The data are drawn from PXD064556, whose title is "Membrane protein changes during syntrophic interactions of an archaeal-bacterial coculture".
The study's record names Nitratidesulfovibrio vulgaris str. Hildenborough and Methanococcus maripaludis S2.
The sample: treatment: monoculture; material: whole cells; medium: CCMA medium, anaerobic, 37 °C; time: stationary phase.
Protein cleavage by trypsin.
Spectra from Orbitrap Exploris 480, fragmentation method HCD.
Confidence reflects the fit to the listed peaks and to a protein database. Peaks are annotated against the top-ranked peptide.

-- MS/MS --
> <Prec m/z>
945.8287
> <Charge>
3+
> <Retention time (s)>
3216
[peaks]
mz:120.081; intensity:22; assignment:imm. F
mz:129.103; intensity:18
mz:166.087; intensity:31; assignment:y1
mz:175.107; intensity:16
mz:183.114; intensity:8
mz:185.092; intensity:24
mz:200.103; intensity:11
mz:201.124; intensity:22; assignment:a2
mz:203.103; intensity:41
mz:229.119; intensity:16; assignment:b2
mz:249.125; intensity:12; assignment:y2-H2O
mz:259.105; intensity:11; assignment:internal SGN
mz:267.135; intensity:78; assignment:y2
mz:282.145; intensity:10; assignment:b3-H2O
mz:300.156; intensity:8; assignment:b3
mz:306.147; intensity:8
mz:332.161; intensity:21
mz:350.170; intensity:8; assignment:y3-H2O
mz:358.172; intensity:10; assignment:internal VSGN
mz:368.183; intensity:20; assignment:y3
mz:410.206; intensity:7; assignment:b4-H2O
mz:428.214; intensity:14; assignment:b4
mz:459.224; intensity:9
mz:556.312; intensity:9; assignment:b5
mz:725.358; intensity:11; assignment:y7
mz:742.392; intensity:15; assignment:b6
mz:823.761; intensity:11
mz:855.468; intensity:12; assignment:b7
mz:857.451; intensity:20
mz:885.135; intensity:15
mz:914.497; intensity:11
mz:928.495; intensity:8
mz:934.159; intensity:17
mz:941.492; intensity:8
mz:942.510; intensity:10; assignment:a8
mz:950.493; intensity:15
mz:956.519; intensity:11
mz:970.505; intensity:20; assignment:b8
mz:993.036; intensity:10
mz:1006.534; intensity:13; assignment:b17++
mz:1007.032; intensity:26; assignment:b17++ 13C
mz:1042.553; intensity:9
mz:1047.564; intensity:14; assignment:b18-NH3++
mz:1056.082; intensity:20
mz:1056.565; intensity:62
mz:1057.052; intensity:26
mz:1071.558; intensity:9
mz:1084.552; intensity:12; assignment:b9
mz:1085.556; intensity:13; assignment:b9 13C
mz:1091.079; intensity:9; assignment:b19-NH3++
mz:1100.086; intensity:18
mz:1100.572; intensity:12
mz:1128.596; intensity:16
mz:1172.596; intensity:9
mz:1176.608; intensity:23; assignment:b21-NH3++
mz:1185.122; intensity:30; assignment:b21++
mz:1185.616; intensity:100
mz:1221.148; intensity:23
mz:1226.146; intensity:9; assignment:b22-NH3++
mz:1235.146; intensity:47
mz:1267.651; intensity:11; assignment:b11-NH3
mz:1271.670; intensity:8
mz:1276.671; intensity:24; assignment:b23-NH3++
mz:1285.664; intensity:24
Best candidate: EVAQKWLDNISEVTERIVSGNVTTF
Confidence in the match: 99%
PTMs: none; Molecular formula: C125H199N33O42; Calculated monoisotopic mass: 2834.4450 Da; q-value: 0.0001; Observed mass: 2834.464 Da; Residues whose order the peaks leave open: E1-V2, I10-I17, S19-N21